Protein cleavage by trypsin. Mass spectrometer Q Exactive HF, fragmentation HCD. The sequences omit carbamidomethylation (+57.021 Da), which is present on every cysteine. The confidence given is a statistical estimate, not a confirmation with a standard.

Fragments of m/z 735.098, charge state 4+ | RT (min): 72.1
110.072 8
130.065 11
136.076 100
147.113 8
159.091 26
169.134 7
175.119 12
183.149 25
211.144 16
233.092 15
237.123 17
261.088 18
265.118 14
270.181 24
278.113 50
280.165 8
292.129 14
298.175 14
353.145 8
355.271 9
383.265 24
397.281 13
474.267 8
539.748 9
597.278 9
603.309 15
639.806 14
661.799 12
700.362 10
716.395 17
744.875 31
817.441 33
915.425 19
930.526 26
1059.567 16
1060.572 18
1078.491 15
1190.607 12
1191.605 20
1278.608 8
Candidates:
1. GDYQPASDATSGWLPLSLYGNSHSAGSAK: 60%
2. something else: 40%
What each peak is:
y1 +K	147.11
y10	915.43
y11 +Y	1078.49
y11^2+	539.75
y13 +SL	1278.61
y13^2+	639.81
y15^2+ +PL	744.88
internal PLS-H2O	280.17
internal PLS	298.18
Imm-H	110.07
Imm-Y	136.08
Imm-W	159.09